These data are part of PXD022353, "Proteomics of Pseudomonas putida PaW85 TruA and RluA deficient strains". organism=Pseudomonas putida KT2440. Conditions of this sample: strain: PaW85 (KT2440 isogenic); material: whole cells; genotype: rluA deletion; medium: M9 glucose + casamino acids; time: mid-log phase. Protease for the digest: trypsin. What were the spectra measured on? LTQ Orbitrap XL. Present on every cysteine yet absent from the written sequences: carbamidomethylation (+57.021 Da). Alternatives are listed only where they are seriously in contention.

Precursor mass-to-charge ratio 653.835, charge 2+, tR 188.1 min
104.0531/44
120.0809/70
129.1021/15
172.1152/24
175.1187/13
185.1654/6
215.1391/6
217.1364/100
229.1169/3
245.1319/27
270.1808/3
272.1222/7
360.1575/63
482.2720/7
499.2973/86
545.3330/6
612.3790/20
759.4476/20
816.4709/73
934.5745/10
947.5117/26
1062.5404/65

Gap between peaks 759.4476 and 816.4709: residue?
The separation is 57.0233, consistent with glycine (G) at residue mass 57.0215.

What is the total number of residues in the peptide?
The peptide is 11 residues long.

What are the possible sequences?
MLDMGFIPQVR (0.99)

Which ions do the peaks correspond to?
| m/z | ion |
|---|---|
| 217.14 | a2 |
| 499.30 | y4 |
| 816.47 | y7 |
| 120.08 | F immonium |
| 1062.54 | y9 |
| 360.16 | b3 |
| 104.05 | M immonium |
| 245.13 | b2 |
| 947.51 | y8 |
| 612.38 | y5 |
| 759.45 | y6 |
| 175.12 | y1 |
| 482.27 | y4-NH3 |
| 229.12 | LD internal |